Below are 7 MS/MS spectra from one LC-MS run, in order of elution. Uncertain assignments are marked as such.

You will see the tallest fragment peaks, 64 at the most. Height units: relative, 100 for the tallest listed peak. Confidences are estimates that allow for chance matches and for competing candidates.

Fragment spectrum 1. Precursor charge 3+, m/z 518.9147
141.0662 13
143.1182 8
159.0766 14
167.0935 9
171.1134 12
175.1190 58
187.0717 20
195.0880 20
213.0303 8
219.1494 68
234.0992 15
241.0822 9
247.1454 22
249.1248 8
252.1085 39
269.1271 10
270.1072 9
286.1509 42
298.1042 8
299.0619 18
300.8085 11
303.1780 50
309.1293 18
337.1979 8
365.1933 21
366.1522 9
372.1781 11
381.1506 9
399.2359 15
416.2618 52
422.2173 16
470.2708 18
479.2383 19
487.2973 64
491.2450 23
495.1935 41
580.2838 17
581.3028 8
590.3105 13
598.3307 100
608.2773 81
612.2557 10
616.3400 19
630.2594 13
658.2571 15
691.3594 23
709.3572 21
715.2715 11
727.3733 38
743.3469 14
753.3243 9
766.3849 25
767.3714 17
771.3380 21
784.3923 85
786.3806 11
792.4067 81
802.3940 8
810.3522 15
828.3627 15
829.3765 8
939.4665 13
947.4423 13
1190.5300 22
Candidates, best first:
  IGGHGGEYGEE[Dehydrated]ALQR	50%
  IGGHGGEYGE[Dehydrated]EALQR	40%
These differ only in where the modification sits.
Peak annotations, taking the likeliest candidate:
141.0662 13 ?
143.1182 8 a2
159.0766 14 internal-GE-CO
167.0935 9 internal-GH-CO
171.1134 12 b2
175.1190 58 y1
187.0717 20 internal-GE
195.0880 20 internal-GH
213.0303 8 ?
219.1494 68 ?
234.0992 15 ?
241.0822 9 internal-EE[Dehydrated]
247.1454 22 ?
249.1248 8 ?
252.1085 39 internal-GGH
269.1271 10 ?
270.1072 9 ?
286.1509 42 y2-NH3
298.1042 8 internal-GEE[Dehydrated]
299.0619 18 ?
300.8085 11 ?
303.1780 50 y2
309.1293 18 internal-GGHG
337.1979 8 a4
365.1933 21 b4
366.1522 9 ?
372.1781 11 ?
381.1506 9 internal-HGGE
399.2359 15 y3-NH3
416.2618 52 y3
422.2173 16 b5
470.2708 18 y4-NH3
479.2383 19 b6
487.2973 64 y4
491.2450 23 ?
495.1935 41 ?
580.2838 17 a7
581.3028 8 y5-NH3
590.3105 13 ?
598.3307 100 y5
608.2773 81 b7
612.2557 10 ?
616.3400 19 ?
630.2594 13 ?
658.2571 15 ?
691.3594 23 ?
709.3572 21 y6-H2O
715.2715 11 ?
727.3733 38 y6
743.3469 14 a8
753.3243 9 b8-H2O
766.3849 25 y7-H2O
767.3714 17 y7-NH3
771.3380 21 b8
784.3923 85 y7
786.3806 11 ?
792.4067 81 ?
802.3940 8 ?
810.3522 15 b9-H2O
828.3627 15 b9
829.3765 8 ?
939.4665 13 ?
947.4423 13 ?
1190.5300 22 y11

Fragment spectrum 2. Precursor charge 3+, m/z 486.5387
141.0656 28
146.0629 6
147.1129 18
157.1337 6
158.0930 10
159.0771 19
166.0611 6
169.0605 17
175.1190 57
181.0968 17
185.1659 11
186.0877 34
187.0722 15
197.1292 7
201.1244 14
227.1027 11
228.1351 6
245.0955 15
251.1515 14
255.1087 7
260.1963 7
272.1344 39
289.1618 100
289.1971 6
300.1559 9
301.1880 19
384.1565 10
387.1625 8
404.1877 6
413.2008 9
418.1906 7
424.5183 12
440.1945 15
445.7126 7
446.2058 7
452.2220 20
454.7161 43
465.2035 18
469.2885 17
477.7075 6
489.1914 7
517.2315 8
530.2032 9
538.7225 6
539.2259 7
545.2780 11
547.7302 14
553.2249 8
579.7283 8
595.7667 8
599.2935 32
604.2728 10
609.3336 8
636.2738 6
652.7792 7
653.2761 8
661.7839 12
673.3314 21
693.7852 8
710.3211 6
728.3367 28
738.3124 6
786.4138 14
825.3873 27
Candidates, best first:
  ADIVENQVM[Oxidation]DNR with a calcium ion in place of two protons (+37.947 Da); the site is not settled	90%
Peak annotations:
141.0656 28 ?
146.0629 6 ?
147.1129 18 ?
157.1337 6 ?
158.0930 10 y1-NH3
159.0771 19 a2
166.0611 6 ?
169.0605 17 b2-H2O
175.1190 57 y1
181.0968 17 ?
185.1659 11 ?
186.0877 34 ?
187.0722 15 b2
197.1292 7 ?
201.1244 14 ?
227.1027 11 ?
228.1351 6 ?
245.0955 15 ?
251.1515 14 ?
255.1087 7 ?
260.1963 7 ?
272.1344 39 y2-NH3
289.1618 100 y2
289.1971 6 ?
300.1559 9 b3
301.1880 19 ?
384.1565 10 ?
387.1625 8 y3-NH3
404.1877 6 y3
413.2008 9 ?
418.1906 7 ?
424.5183 12 y10^3
440.1945 15 ?
445.7126 7 ?
446.2058 7 ?
452.2220 20 ?
454.7161 43 ?
465.2035 18 p-CH4SO^3
469.2885 17 ?
477.7075 6 ?
489.1914 7 ?
517.2315 8 ?
530.2032 9 y8^2
538.7225 6 ?
539.2259 7 ?
545.2780 11 ?
547.7302 14 y9-CH4SO^2
553.2249 8 ?
579.7283 8 y9^2
595.7667 8 ?
599.2935 32 ?
604.2728 10 y10-CH4SO^2
609.3336 8 ?
636.2738 6 y10^2
652.7792 7 ?
653.2761 8 ?
661.7839 12 y11-CH4SO^2
673.3314 21 ?
693.7852 8 y11^2
710.3211 6 ?
728.3367 28 ?
738.3124 6 ?
786.4138 14 ?
825.3873 27 ?

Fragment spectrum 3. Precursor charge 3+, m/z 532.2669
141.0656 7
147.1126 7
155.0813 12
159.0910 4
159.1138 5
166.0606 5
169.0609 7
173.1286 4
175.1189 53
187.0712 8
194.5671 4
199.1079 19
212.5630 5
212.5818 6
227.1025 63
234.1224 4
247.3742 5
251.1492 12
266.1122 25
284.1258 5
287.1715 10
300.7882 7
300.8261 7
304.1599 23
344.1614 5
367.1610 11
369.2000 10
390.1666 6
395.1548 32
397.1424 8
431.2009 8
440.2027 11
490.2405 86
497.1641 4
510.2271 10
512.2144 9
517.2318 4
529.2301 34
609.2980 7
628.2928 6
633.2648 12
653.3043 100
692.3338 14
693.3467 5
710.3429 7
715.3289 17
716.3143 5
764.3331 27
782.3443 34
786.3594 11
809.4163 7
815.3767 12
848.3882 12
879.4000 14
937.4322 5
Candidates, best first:
  N[Deamidated]SGHIVTVASVC[Carbamidomethyl]GHR	90%
Matched intensity: 22%; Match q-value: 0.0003; Source protein: 17-beta-hydroxysteroid dehydrogenase 13 (Hsd17b13, Q5M875)
Peak annotations:
141.0656 7 ?
147.1126 7 ?
155.0813 12 ?
159.0910 4 ?
159.1138 5 ?
166.0606 5 ?
169.0609 7 ?
173.1286 4 ?
175.1189 53 y1
187.0712 8 ?
194.5671 4 ?
199.1079 19 ?
212.5630 5 ?
212.5818 6 ?
227.1025 63 ?
234.1224 4 ?
247.3742 5 ?
251.1492 12 ?
266.1122 25 ?
284.1258 5 ?
287.1715 10 ?
300.7882 7 ?
300.8261 7 ?
304.1599 23 ?
344.1614 5 ?
367.1610 11 ?
369.2000 10 y3
390.1666 6 ?
395.1548 32 ?
397.1424 8 b4
431.2009 8 ?
440.2027 11 ?
490.2405 86 ?
497.1641 4 ?
510.2271 10 b5
512.2144 9 ?
517.2318 4 ?
529.2301 34 y4
609.2980 7 b6
628.2928 6 y5
633.2648 12 ?
653.3043 100 ?
692.3338 14 b7-H2O
693.3467 5 ?
710.3429 7 b7
715.3289 17 y6
716.3143 5 ?
764.3331 27 ?
782.3443 34 ?
786.3594 11 y7
809.4163 7 b8
815.3767 12 ?
848.3882 12 ?
879.4000 14 ?
937.4322 5 ?

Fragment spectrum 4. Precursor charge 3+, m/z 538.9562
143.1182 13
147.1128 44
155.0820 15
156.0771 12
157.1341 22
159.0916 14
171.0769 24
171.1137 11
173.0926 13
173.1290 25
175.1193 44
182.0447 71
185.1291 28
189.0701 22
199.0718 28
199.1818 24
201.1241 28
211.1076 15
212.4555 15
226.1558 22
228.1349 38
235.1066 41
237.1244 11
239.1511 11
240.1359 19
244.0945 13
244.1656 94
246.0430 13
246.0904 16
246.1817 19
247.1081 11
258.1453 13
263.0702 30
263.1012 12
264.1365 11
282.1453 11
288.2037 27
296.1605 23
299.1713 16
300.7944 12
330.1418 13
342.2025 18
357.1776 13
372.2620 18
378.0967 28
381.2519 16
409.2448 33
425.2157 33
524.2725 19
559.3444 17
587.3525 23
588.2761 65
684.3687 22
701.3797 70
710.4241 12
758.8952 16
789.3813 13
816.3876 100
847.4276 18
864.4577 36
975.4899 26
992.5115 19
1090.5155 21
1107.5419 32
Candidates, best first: unassigned

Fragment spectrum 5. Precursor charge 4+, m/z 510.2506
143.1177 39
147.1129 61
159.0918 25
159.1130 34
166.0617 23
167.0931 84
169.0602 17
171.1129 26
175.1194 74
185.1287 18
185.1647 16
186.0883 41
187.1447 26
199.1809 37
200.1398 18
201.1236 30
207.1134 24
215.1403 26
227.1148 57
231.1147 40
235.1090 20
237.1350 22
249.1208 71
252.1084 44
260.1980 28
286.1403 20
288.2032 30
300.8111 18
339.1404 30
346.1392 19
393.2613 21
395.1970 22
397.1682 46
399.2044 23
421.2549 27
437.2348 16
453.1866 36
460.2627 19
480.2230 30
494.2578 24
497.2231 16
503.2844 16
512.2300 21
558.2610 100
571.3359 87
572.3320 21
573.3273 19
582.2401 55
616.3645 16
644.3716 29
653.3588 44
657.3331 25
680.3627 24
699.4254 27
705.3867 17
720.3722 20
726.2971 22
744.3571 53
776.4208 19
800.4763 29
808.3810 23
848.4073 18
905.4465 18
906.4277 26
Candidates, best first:
  H[Carbamidomethyl]GSWGSGLDM[Oxidation]HTKPWIR	50%
  [Carbamidomethyl]-HGSWGSGLDM[Oxidation]HTKPWIR	20%
These differ only in where the modification sits.
Peak annotations, taking the likeliest candidate:
143.1177 39 ?
147.1129 61 ?
159.0918 25 W immonium
159.1130 34 ?
166.0617 23 ?
167.0931 84 a1
169.0602 17 ?
171.1129 26 ?
175.1194 74 y1
185.1287 18 ?
185.1647 16 ?
186.0883 41 ?
187.1447 26 ?
199.1809 37 ?
200.1398 18 ?
201.1236 30 ?
207.1134 24 ?
215.1403 26 ?
227.1148 57 ?
231.1147 40 ?
235.1090 20 ?
237.1350 22 ?
249.1208 71 ?
252.1084 44 b2
260.1980 28 ?
286.1403 20 internal-GLD
288.2032 30 y2
300.8111 18 ?
339.1404 30 b3
346.1392 19 ?
393.2613 21 ?
395.1970 22 ?
397.1682 46 ?
399.2044 23 ?
421.2549 27 ?
437.2348 16 ?
453.1866 36 ?
460.2627 19 y7-H2O^2
480.2230 30 ?
494.2578 24 ?
497.2231 16 ?
503.2844 16 ?
512.2300 21 ?
558.2610 100 ?
571.3359 87 y4
572.3320 21 ?
573.3273 19 ?
582.2401 55 b5
616.3645 16 ?
644.3716 29 ?
653.3588 44 ?
657.3331 25 ?
680.3627 24 ?
699.4254 27 y5
705.3867 17 ?
720.3722 20 ?
726.2971 22 b7
744.3571 53 ?
776.4208 19 ?
800.4763 29 y6
808.3810 23 ?
848.4073 18 ?
905.4465 18 ?
906.4277 26 ?

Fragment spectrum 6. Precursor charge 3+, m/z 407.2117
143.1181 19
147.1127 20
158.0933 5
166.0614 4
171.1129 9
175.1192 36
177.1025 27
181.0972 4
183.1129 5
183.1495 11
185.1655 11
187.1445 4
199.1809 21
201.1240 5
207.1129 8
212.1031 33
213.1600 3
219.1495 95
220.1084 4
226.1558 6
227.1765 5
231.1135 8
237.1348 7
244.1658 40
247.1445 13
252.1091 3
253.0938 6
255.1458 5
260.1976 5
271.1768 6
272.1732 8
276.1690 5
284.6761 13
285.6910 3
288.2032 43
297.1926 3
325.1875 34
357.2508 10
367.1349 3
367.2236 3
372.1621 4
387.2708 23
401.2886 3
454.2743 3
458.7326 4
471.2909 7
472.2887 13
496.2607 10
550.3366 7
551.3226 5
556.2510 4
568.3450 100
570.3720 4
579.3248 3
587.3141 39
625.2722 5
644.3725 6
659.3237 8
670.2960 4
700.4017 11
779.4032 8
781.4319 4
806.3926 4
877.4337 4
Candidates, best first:
  FVH[Carbamidomethyl]DNYVIR	50%
  [Carbamidomethyl]-FVHDNYVIR	20%
These differ only in where the modification sits.
Peak annotations, taking the likeliest candidate:
143.1181 19 ?
147.1127 20 ?
158.0933 5 y1-NH3
166.0614 4 ?
171.1129 9 ?
175.1192 36 y1
177.1025 27 ?
181.0972 4 ?
183.1129 5 ?
183.1495 11 ?
185.1655 11 ?
187.1445 4 ?
199.1809 21 ?
201.1240 5 ?
207.1129 8 ?
212.1031 33 ?
213.1600 3 ?
219.1495 95 a2
220.1084 4 ?
226.1558 6 ?
227.1765 5 ?
231.1135 8 ?
237.1348 7 ?
244.1658 40 ?
247.1445 13 b2
252.1091 3 ?
253.0938 6 ?
255.1458 5 ?
260.1976 5 ?
271.1768 6 y2-NH3
272.1732 8 ?
276.1690 5 ?
284.6761 13 ?
285.6910 3 ?
288.2032 43 y2
297.1926 3 ?
325.1875 34 ?
357.2508 10 ?
367.1349 3 ?
367.2236 3 ?
372.1621 4 ?
387.2708 23 y3
401.2886 3 ?
454.2743 3 ?
458.7326 4 ?
471.2909 7 ?
472.2887 13 ?
496.2607 10 ?
550.3366 7 y4
551.3226 5 ?
556.2510 4 b4
568.3450 100 ?
570.3720 4 ?
579.3248 3 ?
587.3141 39 ?
625.2722 5 ?
644.3725 6 ?
659.3237 8 ?
670.2960 4 b5
700.4017 11 ?
779.4032 8 y6
781.4319 4 ?
806.3926 4 ?
877.4337 4 ?

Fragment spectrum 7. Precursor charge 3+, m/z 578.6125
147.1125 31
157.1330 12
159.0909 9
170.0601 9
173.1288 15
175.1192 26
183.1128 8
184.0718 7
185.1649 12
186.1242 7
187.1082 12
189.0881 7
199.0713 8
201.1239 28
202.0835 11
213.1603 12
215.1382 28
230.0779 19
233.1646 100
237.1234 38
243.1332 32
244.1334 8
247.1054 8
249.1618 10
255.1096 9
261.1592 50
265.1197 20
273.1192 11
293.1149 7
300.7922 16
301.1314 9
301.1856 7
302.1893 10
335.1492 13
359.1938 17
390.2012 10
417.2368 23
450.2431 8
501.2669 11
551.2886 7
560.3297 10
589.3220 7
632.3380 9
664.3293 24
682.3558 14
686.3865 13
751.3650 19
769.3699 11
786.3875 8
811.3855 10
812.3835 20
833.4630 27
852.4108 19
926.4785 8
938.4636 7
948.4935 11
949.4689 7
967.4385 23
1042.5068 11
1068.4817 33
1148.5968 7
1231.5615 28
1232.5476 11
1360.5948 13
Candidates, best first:
  LFLEYTDTSYED[Dehydrated]KK	70%
  LFLEYTDTSYE[Dehydrated]DKK	15%
These differ only in where the modification sits.
Peak annotations, taking the likeliest candidate:
147.1125 31 y1
157.1330 12 ?
159.0909 9 ?
170.0601 9 ?
173.1288 15 ?
175.1192 26 ?
183.1128 8 ?
184.0718 7 ?
185.1649 12 ?
186.1242 7 ?
187.1082 12 ?
189.0881 7 ?
199.0713 8 ?
201.1239 28 ?
202.0835 11 ?
213.1603 12 ?
215.1382 28 ?
230.0779 19 ?
233.1646 100 a2
237.1234 38 ?
243.1332 32 ?
244.1334 8 ?
247.1054 8 ?
249.1618 10 ?
255.1096 9 ?
261.1592 50 b2
265.1197 20 ?
273.1192 11 ?
293.1149 7 ?
300.7922 16 ?
301.1314 9 ?
301.1856 7 ?
302.1893 10 ?
335.1492 13 ?
359.1938 17 ?
390.2012 10 internal-FLE
417.2368 23 ?
450.2431 8 ?
501.2669 11 y4
551.2886 7 ?
560.3297 10 ?
589.3220 7 ?
632.3380 9 ?
664.3293 24 y5
682.3558 14 ?
686.3865 13 ?
751.3650 19 y6
769.3699 11 ?
786.3875 8 ?
811.3855 10 ?
812.3835 20 ?
833.4630 27 ?
852.4108 19 y7
926.4785 8 ?
938.4636 7 ?
948.4935 11 ?
949.4689 7 ?
967.4385 23 y8
1042.5068 11 ?
1068.4817 33 y9
1148.5968 7 ?
1231.5615 28 y10
1232.5476 11 ?
1360.5948 13 y11

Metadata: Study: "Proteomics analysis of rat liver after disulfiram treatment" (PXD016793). Biological source: Rattus norvegicus. The study asks how long-term dietary disulfiram changes the liver proteome in relation to its anti-obesity effects. Male Sprague-Dawley rats were fed standard diet alone or supplemented with a low or high dose of disulfiram for 12 weeks (8 per group). Livers were analysed by label-free proteomics. Conditions of this sample: strain: Sprague-Dawley; material: liver; treatment: none (standard diet alone); dose: 0 mg/kg body weight; medium: standard diet; time: 12 weeks. Digestion protease: trypsin. The mass spectrometer used was Q Exactive, with HCD as the fragmentation method.